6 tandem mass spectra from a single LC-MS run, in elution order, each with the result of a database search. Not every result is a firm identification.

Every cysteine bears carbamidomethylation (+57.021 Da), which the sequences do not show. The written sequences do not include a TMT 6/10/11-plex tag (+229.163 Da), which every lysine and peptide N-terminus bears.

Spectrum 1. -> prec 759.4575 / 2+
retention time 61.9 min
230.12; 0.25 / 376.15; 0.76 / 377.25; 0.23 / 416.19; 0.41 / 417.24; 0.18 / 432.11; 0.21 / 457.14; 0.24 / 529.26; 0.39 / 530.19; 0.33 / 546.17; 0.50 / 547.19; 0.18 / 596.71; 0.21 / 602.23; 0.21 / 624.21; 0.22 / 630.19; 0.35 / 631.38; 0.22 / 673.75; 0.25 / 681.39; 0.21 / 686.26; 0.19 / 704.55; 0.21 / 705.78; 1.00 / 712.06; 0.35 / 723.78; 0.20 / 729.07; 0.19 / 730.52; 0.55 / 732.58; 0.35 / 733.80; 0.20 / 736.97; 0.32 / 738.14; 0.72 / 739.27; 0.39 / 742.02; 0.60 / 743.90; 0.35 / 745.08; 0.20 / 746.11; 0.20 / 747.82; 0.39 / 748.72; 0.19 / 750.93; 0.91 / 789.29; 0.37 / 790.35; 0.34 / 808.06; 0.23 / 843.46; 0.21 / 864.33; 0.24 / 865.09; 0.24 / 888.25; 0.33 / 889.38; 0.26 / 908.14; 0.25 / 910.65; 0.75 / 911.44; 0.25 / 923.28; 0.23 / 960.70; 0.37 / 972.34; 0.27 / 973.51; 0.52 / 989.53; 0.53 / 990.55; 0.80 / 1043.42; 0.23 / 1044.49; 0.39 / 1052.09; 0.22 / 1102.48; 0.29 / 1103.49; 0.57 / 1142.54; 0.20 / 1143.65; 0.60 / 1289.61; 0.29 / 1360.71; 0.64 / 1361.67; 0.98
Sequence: WLTVNEAVK, probability 0.99
Ions assigned:
230.12; 0.25 "n/a" / 376.15; 0.76 "y1" / 377.25; 0.23 "y1 isotope" / 416.19; 0.41 "b1" / 417.24; 0.18 "n/a" / 432.11; 0.21 "n/a" / 457.14; 0.24 "y2-H2O" / 529.26; 0.39 "b2" / 530.19; 0.33 "n/a" / 546.17; 0.50 "y3" / 547.19; 0.18 "y3 isotope" / 596.71; 0.21 "n/a" / 602.23; 0.21 "a3" / 624.21; 0.22 "n/a" / 630.19; 0.35 "b3" / 631.38; 0.22 "n/a" / 673.75; 0.25 "n/a" / 681.39; 0.21 "n/a" / 686.26; 0.19 "n/a" / 704.55; 0.21 "n/a" / 705.78; 1.00 "n/a" / 712.06; 0.35 "n/a" / 723.78; 0.20 "n/a" / 729.07; 0.19 "n/a" / 730.52; 0.55 "n/a" / 732.58; 0.35 "n/a" / 733.80; 0.20 "n/a" / 736.97; 0.32 "n/a" / 738.14; 0.72 "n/a" / 739.27; 0.39 "n/a" / 742.02; 0.60 "n/a" / 743.90; 0.35 "n/a" / 745.08; 0.20 "n/a" / 746.11; 0.20 "n/a" / 747.82; 0.39 "n/a" / 748.72; 0.19 "n/a" / 750.93; 0.91 "n/a" / 789.29; 0.37 "y5" / 790.35; 0.34 "n/a" / 808.06; 0.23 "n/a" / 843.46; 0.21 "b5" / 864.33; 0.24 "n/a" / 865.09; 0.24 "n/a" / 888.25; 0.33 "y6" / 889.38; 0.26 "n/a" / 908.14; 0.25 "n/a" / 910.65; 0.75 "n/a" / 911.44; 0.25 "n/a" / 923.28; 0.23 "n/a" / 960.70; 0.37 "n/a" / 972.34; 0.27 "b6" / 973.51; 0.52 "n/a" / 989.53; 0.53 "y7" / 990.55; 0.80 "n/a" / 1043.42; 0.23 "b7" / 1044.49; 0.39 "n/a" / 1052.09; 0.22 "n/a" / 1102.48; 0.29 "y8" / 1103.49; 0.57 "n/a" / 1142.54; 0.20 "b8" / 1143.65; 0.60 "n/a" / 1289.61; 0.29 "n/a" / 1360.71; 0.64 "n/a" / 1361.67; 0.98 "n/a"

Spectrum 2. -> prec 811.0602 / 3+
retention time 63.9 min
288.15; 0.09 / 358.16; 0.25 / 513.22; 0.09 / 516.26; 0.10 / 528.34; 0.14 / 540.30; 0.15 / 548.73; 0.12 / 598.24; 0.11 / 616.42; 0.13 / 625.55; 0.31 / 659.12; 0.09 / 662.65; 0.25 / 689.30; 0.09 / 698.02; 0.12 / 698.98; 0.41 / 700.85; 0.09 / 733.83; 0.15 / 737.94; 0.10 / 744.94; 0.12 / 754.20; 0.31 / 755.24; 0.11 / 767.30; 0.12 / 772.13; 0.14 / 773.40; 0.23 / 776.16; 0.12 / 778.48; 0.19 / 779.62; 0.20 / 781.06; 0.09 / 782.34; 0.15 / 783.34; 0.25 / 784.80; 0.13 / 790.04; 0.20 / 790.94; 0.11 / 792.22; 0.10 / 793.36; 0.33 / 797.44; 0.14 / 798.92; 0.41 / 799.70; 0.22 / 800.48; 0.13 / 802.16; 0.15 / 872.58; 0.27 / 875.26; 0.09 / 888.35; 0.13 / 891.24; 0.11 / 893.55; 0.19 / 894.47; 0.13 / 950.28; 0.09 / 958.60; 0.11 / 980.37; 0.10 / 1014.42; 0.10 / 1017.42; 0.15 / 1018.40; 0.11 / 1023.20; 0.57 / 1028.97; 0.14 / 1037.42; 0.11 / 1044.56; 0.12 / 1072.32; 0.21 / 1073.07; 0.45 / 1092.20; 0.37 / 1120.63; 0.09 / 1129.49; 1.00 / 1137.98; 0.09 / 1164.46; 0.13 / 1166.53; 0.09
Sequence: SVTQMVM[Oxidation]GSTFEDEQEVIR, probability 0.50 / SVTQM[Oxidation]VMGSTFEDEQEVIR, probability 0.40
Same sequence; the site is what is uncertain.
Ions assigned for the leading candidate:
288.15; 0.09 "y2" / 358.16; 0.25 "n/a" / 513.22; 0.09 "n/a" / 516.26; 0.10 "y4" / 528.34; 0.14 "n/a" / 540.30; 0.15 "n/a" / 548.73; 0.12 "n/a" / 598.24; 0.11 "n/a" / 616.42; 0.13 "n/a" / 625.55; 0.31 "b10-H2O++" / 659.12; 0.09 "n/a" / 662.65; 0.25 "n/a" / 689.30; 0.09 "n/a" / 698.02; 0.12 "n/a" / 698.98; 0.41 "b11-H2O++" / 700.85; 0.09 "n/a" / 733.83; 0.15 "n/a" / 737.94; 0.10 "n/a" / 744.94; 0.12 "n/a" / 754.20; 0.31 "n/a" / 755.24; 0.11 "n/a" / 767.30; 0.12 "n/a" / 772.13; 0.14 "n/a" / 773.40; 0.23 "y6" / 776.16; 0.12 "n/a" / 778.48; 0.19 "n/a" / 779.62; 0.20 "n/a" / 781.06; 0.09 "n/a" / 782.34; 0.15 "n/a" / 783.34; 0.25 "n/a" / 784.80; 0.13 "n/a" / 790.04; 0.20 "n/a" / 790.94; 0.11 "n/a" / 792.22; 0.10 "n/a" / 793.36; 0.33 "n/a" / 797.44; 0.14 "n/a" / 798.92; 0.41 "n/a" / 799.70; 0.22 "n/a" / 800.48; 0.13 "n/a" / 802.16; 0.15 "n/a" / 872.58; 0.27 "n/a" / 875.26; 0.09 "n/a" / 888.35; 0.13 "y7" / 891.24; 0.11 "n/a" / 893.55; 0.19 "n/a" / 894.47; 0.13 "n/a" / 950.28; 0.09 "n/a" / 958.60; 0.11 "n/a" / 980.37; 0.10 "n/a" / 1014.42; 0.10 "n/a" / 1017.42; 0.15 "y8" / 1018.40; 0.11 "y8 isotope" / 1023.20; 0.57 "b16++" / 1028.97; 0.14 "n/a" / 1037.42; 0.11 "n/a" / 1044.56; 0.12 "n/a" / 1072.32; 0.21 "n/a" / 1073.07; 0.45 "n/a" / 1092.20; 0.37 "n/a" / 1120.63; 0.09 "n/a" / 1129.49; 1.00 "b18++" / 1137.98; 0.09 "n/a" / 1164.46; 0.13 "y9" / 1166.53; 0.09 "b9"

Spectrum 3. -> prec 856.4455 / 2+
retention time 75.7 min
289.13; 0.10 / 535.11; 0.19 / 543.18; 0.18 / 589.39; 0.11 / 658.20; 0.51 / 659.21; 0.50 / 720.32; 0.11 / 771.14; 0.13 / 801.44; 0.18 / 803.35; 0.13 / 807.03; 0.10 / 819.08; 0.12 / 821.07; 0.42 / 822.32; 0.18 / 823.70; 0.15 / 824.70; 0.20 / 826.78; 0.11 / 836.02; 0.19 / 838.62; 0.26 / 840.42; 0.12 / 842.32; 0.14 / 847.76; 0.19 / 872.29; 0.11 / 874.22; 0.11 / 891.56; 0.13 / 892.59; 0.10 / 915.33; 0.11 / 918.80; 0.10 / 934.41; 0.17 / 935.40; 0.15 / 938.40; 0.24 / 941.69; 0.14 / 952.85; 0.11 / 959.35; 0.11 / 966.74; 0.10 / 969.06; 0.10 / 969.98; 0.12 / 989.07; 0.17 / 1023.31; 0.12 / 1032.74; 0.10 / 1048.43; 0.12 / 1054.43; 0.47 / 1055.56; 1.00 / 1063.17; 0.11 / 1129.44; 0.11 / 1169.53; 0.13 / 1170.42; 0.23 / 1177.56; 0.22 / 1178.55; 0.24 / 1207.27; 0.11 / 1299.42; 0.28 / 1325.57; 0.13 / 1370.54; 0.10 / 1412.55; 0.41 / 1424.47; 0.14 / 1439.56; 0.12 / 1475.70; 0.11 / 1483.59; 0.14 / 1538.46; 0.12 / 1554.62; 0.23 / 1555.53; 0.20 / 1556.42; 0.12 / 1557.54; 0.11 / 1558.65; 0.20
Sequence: AIEDYINEFNVR, probability 0.99
Ions assigned:
289.13; 0.10 "n/a" / 535.11; 0.19 "y4" / 543.18; 0.18 "b3" / 589.39; 0.11 "n/a" / 658.20; 0.51 "b4" / 659.21; 0.50 "n/a" / 720.32; 0.11 "n/a" / 771.14; 0.13 "n/a" / 801.44; 0.18 "n/a" / 803.35; 0.13 "b5-H2O" / 807.03; 0.10 "n/a" / 819.08; 0.12 "n/a" / 821.07; 0.42 "n/a" / 822.32; 0.18 "n/a" / 823.70; 0.15 "n/a" / 824.70; 0.20 "n/a" / 826.78; 0.11 "n/a" / 836.02; 0.19 "n/a" / 838.62; 0.26 "n/a" / 840.42; 0.12 "n/a" / 842.32; 0.14 "n/a" / 847.76; 0.19 "n/a" / 872.29; 0.11 "n/a" / 874.22; 0.11 "n/a" / 891.56; 0.13 "n/a" / 892.59; 0.10 "n/a" / 915.33; 0.11 "n/a" / 918.80; 0.10 "n/a" / 934.41; 0.17 "b6" / 935.40; 0.15 "n/a" / 938.40; 0.24 "n/a" / 941.69; 0.14 "n/a" / 952.85; 0.11 "n/a" / 959.35; 0.11 "n/a" / 966.74; 0.10 "n/a" / 969.06; 0.10 "n/a" / 969.98; 0.12 "n/a" / 989.07; 0.17 "n/a" / 1023.31; 0.12 "n/a" / 1032.74; 0.10 "n/a" / 1048.43; 0.12 "b7" / 1054.43; 0.47 "y8" / 1055.56; 1.00 "n/a" / 1063.17; 0.11 "n/a" / 1129.44; 0.11 "n/a" / 1169.53; 0.13 "y9" / 1170.42; 0.23 "n/a" / 1177.56; 0.22 "b8" / 1178.55; 0.24 "n/a" / 1207.27; 0.11 "n/a" / 1299.42; 0.28 "n/a" / 1325.57; 0.13 "n/a" / 1370.54; 0.10 "n/a" / 1412.55; 0.41 "n/a" / 1424.47; 0.14 "n/a" / 1439.56; 0.12 "n/a" / 1475.70; 0.11 "n/a" / 1483.59; 0.14 "n/a" / 1538.46; 0.12 "n/a" / 1554.62; 0.23 "n/a" / 1555.53; 0.20 "n/a" / 1556.42; 0.12 "n/a" / 1557.54; 0.11 "n/a" / 1558.65; 0.20 "n/a"

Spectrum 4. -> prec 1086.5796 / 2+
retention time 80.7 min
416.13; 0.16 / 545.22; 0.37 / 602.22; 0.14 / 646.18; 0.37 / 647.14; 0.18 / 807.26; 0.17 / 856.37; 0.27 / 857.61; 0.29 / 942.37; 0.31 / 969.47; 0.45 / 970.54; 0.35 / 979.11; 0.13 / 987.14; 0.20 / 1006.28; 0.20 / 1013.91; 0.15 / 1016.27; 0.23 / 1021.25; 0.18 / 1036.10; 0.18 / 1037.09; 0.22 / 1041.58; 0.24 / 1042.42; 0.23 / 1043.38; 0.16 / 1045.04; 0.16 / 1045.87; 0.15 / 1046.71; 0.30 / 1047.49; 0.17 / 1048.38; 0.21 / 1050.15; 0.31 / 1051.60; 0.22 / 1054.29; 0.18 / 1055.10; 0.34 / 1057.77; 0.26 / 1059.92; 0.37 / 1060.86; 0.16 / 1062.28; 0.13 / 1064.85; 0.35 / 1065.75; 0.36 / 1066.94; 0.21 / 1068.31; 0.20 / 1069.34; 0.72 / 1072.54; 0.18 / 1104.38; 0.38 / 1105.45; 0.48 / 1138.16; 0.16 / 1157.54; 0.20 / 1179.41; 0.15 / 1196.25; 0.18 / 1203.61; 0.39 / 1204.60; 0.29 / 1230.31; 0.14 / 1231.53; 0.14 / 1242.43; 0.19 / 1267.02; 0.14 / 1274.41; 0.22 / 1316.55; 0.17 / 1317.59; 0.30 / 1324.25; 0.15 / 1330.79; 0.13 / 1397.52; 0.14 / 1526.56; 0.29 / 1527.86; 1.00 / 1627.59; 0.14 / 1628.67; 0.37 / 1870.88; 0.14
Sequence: GEETPIIVGSALCALEQR, probability 0.90
Ions assigned:
416.13; 0.16 "b2" / 545.22; 0.37 "y4 or b3" / 602.22; 0.14 "y11++" / 646.18; 0.37 "b4" / 647.14; 0.18 "b4 isotope" / 807.26; 0.17 "n/a" / 856.37; 0.27 "b6" / 857.61; 0.29 "n/a" / 942.37; 0.31 "y8-H2O" / 969.47; 0.45 "b7" / 970.54; 0.35 "b7 isotope" / 979.11; 0.13 "n/a" / 987.14; 0.20 "n/a" / 1006.28; 0.20 "n/a" / 1013.91; 0.15 "n/a" / 1016.27; 0.23 "n/a" / 1021.25; 0.18 "n/a" / 1036.10; 0.18 "n/a" / 1037.09; 0.22 "n/a" / 1041.58; 0.24 "n/a" / 1042.42; 0.23 "n/a" / 1043.38; 0.16 "n/a" / 1045.04; 0.16 "n/a" / 1045.87; 0.15 "n/a" / 1046.71; 0.30 "n/a" / 1047.49; 0.17 "y9" / 1048.38; 0.21 "n/a" / 1050.15; 0.31 "n/a" / 1051.60; 0.22 "n/a" / 1054.29; 0.18 "n/a" / 1055.10; 0.34 "n/a" / 1057.77; 0.26 "n/a" / 1059.92; 0.37 "n/a" / 1060.86; 0.16 "n/a" / 1062.28; 0.13 "n/a" / 1064.85; 0.35 "n/a" / 1065.75; 0.36 "n/a" / 1066.94; 0.21 "n/a" / 1068.31; 0.20 "n/a" / 1069.34; 0.72 "n/a" / 1072.54; 0.18 "n/a" / 1104.38; 0.38 "y10" / 1105.45; 0.48 "n/a" / 1138.16; 0.16 "n/a" / 1157.54; 0.20 "n/a" / 1179.41; 0.15 "n/a" / 1196.25; 0.18 "n/a" / 1203.61; 0.39 "y11" / 1204.60; 0.29 "y11 isotope" / 1230.31; 0.14 "n/a" / 1231.53; 0.14 "n/a" / 1242.43; 0.19 "n/a" / 1267.02; 0.14 "n/a" / 1274.41; 0.22 "n/a" / 1316.55; 0.17 "y12" / 1317.59; 0.30 "n/a" / 1324.25; 0.15 "n/a" / 1330.79; 0.13 "n/a" / 1397.52; 0.14 "n/a" / 1526.56; 0.29 "n/a" / 1527.86; 1.00 "n/a" / 1627.59; 0.14 "n/a" / 1628.67; 0.37 "n/a" / 1870.88; 0.14 "n/a"

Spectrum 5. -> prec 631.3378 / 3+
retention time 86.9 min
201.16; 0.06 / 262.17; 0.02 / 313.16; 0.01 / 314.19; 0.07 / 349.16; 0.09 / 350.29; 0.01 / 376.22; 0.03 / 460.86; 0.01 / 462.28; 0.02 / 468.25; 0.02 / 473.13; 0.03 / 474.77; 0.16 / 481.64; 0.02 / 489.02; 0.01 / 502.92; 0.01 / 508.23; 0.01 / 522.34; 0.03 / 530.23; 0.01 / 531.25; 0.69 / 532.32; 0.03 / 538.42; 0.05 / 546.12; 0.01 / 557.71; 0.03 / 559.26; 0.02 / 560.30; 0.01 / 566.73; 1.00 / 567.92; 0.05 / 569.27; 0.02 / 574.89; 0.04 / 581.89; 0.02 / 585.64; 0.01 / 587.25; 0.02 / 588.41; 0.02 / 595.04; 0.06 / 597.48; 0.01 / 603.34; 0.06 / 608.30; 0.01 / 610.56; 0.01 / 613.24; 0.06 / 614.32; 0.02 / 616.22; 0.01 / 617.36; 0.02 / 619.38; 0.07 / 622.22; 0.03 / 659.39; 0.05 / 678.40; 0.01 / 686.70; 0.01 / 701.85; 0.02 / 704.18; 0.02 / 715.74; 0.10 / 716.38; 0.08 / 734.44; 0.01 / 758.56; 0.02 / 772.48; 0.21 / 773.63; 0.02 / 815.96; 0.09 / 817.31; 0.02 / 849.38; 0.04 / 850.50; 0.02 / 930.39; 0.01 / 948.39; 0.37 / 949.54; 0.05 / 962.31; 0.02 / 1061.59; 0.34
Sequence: GMGTDEAAIIEILSSR, probability 0.90
Ions assigned:
201.16; 0.06 "n/a" / 262.17; 0.02 "n/a" / 313.16; 0.01 "n/a" / 314.19; 0.07 "n/a" / 349.16; 0.09 "y3" / 350.29; 0.01 "y3 isotope" / 376.22; 0.03 "n/a" / 460.86; 0.01 "n/a" / 462.28; 0.02 "n/a" / 468.25; 0.02 "n/a" / 473.13; 0.03 "n/a" / 474.77; 0.16 "b3" / 481.64; 0.02 "b8++" / 489.02; 0.01 "n/a" / 502.92; 0.01 "n/a" / 508.23; 0.01 "n/a" / 522.34; 0.03 "n/a" / 530.23; 0.01 "n/a" / 531.25; 0.69 "n/a" / 532.32; 0.03 "n/a" / 538.42; 0.05 "n/a" / 546.12; 0.01 "n/a" / 557.71; 0.03 "n/a" / 559.26; 0.02 "n/a" / 560.30; 0.01 "n/a" / 566.73; 1.00 "n/a" / 567.92; 0.05 "n/a" / 569.27; 0.02 "n/a" / 574.89; 0.04 "y5" / 581.89; 0.02 "n/a" / 585.64; 0.01 "n/a" / 587.25; 0.02 "n/a" / 588.41; 0.02 "n/a" / 595.04; 0.06 "n/a" / 597.48; 0.01 "n/a" / 603.34; 0.06 "n/a" / 608.30; 0.01 "n/a" / 610.56; 0.01 "n/a" / 613.24; 0.06 "n/a" / 614.32; 0.02 "n/a" / 616.22; 0.01 "n/a" / 617.36; 0.02 "n/a" / 619.38; 0.07 "n/a" / 622.22; 0.03 "n/a" / 659.39; 0.05 "n/a" / 678.40; 0.01 "n/a" / 686.70; 0.01 "n/a" / 701.85; 0.02 "n/a" / 704.18; 0.02 "y6" / 715.74; 0.10 "b12++" / 716.38; 0.08 "n/a" / 734.44; 0.01 "n/a" / 758.56; 0.02 "n/a" / 772.48; 0.21 "b13++" / 773.63; 0.02 "n/a" / 815.96; 0.09 "b14++" / 817.31; 0.02 "y7" / 849.38; 0.04 "n/a" / 850.50; 0.02 "n/a" / 930.39; 0.01 "n/a" / 948.39; 0.37 "n/a" / 949.54; 0.05 "n/a" / 962.31; 0.02 "n/a" / 1061.59; 0.34 "n/a"

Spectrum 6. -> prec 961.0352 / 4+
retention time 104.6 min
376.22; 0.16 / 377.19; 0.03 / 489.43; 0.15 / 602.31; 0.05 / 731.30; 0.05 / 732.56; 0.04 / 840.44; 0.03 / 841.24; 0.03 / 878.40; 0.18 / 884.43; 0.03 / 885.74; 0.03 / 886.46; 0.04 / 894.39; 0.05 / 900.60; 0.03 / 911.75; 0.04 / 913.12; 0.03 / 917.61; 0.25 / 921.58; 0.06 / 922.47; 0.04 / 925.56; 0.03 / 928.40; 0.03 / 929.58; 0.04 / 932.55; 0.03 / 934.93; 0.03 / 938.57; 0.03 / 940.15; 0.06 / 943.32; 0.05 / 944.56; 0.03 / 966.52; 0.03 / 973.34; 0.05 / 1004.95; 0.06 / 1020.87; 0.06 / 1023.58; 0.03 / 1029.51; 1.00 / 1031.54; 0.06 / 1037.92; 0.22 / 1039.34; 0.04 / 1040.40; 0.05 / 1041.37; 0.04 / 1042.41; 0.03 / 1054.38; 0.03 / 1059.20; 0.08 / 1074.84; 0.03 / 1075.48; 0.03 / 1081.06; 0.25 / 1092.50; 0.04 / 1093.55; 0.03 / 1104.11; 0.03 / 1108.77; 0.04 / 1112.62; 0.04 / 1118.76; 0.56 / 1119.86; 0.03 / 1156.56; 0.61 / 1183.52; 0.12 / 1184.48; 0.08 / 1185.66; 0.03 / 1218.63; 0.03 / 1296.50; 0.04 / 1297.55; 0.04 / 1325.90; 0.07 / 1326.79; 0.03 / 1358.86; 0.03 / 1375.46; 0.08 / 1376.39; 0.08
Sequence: LTISPDYAYGATGHPGIIPPNATLVFDVELLK, probability 0.90
Ions assigned:
376.22; 0.16 "y1" / 377.19; 0.03 "y1 isotope" / 489.43; 0.15 "y2" / 602.31; 0.05 "y3" / 731.30; 0.05 "y4" / 732.56; 0.04 "n/a" / 840.44; 0.03 "n/a" / 841.24; 0.03 "n/a" / 878.40; 0.18 "b15-H2O++" / 884.43; 0.03 "n/a" / 885.74; 0.03 "n/a" / 886.46; 0.04 "n/a" / 894.39; 0.05 "n/a" / 900.60; 0.03 "n/a" / 911.75; 0.04 "n/a" / 913.12; 0.03 "n/a" / 917.61; 0.25 "n/a" / 921.58; 0.06 "n/a" / 922.47; 0.04 "n/a" / 925.56; 0.03 "n/a" / 928.40; 0.03 "n/a" / 929.58; 0.04 "n/a" / 932.55; 0.03 "n/a" / 934.93; 0.03 "n/a" / 938.57; 0.03 "n/a" / 940.15; 0.06 "n/a" / 943.32; 0.05 "n/a" / 944.56; 0.03 "n/a" / 966.52; 0.03 "n/a" / 973.34; 0.05 "n/a" / 1004.95; 0.06 "n/a" / 1020.87; 0.06 "n/a" / 1023.58; 0.03 "n/a" / 1029.51; 1.00 "b18++" / 1031.54; 0.06 "n/a" / 1037.92; 0.22 "n/a" / 1039.34; 0.04 "n/a" / 1040.40; 0.05 "n/a" / 1041.37; 0.04 "n/a" / 1042.41; 0.03 "n/a" / 1054.38; 0.03 "n/a" / 1059.20; 0.08 "n/a" / 1074.84; 0.03 "n/a" / 1075.48; 0.03 "n/a" / 1081.06; 0.25 "n/a" / 1092.50; 0.04 "y7" / 1093.55; 0.03 "y7 isotope" / 1104.11; 0.03 "n/a" / 1108.77; 0.04 "n/a" / 1112.62; 0.04 "n/a" / 1118.76; 0.56 "n/a" / 1119.86; 0.03 "n/a" / 1156.56; 0.61 "n/a" / 1183.52; 0.12 "b21++" / 1184.48; 0.08 "n/a" / 1185.66; 0.03 "n/a" / 1218.63; 0.03 "b22++" / 1296.50; 0.04 "n/a" / 1297.55; 0.04 "n/a" / 1325.90; 0.07 "n/a" / 1326.79; 0.03 "n/a" / 1358.86; 0.03 "n/a" / 1375.46; 0.08 "n/a" / 1376.39; 0.08 "y24++"

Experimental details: Species of origin: Sus scrofa domesticus. Conditions of this sample: material: lung tissue; tmt mix: control and hydrogen sulfide inhalation lung samples; fraction: fraction 4. The digestion used trypsin. Acquisition details: instrument Orbitrap Fusion Lumos, fragmentation CID. The fragment scans are low resolution (about ±0.5 m/z).